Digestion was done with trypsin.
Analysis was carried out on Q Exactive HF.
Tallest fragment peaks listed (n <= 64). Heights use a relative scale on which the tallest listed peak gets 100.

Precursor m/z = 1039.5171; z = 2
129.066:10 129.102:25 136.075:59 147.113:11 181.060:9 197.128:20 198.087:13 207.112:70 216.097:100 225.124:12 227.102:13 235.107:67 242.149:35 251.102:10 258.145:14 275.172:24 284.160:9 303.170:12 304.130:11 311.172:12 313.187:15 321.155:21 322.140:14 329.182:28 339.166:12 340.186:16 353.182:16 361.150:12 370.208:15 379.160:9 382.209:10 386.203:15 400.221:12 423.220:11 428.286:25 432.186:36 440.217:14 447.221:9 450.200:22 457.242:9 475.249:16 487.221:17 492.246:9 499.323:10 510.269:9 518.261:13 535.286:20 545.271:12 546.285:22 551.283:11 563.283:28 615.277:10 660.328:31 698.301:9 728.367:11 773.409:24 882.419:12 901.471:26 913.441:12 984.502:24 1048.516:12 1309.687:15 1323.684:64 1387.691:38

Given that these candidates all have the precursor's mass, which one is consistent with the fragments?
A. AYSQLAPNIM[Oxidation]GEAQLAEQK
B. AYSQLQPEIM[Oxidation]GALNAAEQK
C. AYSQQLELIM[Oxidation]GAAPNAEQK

Which one? B, AYSQLQPEIM[Oxidation]GALNAAEQK. Compare the matched b and y ions: 7 for A, 13 for B and 7 for C.

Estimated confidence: very high
Peak identities: 147.113 -> y1, 275.172 -> y2, 475.249 -> y4, 546.285 -> y5, 660.328 -> y6, 773.409 -> y7, 901.471 -> y9, 1048.516 -> y10, 1387.691 -> y13, 235.107 -> b2, 322.140 -> b3, 450.200 -> b4, 563.283 -> b5, 129.102 -> y1-18, 258.145 -> y2-17, 386.203 -> y3-18, 457.242 -> y4-18, 984.502 -> y10-64, 1323.684 -> y13-64, 304.130 -> b3-18, 432.186 -> b4-18, 545.271 -> b5-18, 207.112 -> a2, 535.286 -> a5, 129.066 -> internal GA, 198.087 -> internal SQ-18, 216.097 -> internal SQ, 227.102 -> internal PE, 242.149 -> internal QL, 251.102 -> internal YS, 311.172 -> internal SQL-18, 329.182 -> internal SQL, 340.186 -> internal PEI, 361.150 -> internal YSQ-18, 370.208 -> internal QLQ, 379.160 -> internal YSQ, 487.221 -> internal PEIM[Oxidation], 492.246 -> internal YSQL, 615.277 -> internal PEIM[Oxidation]GA, 136.075 -> immonium Y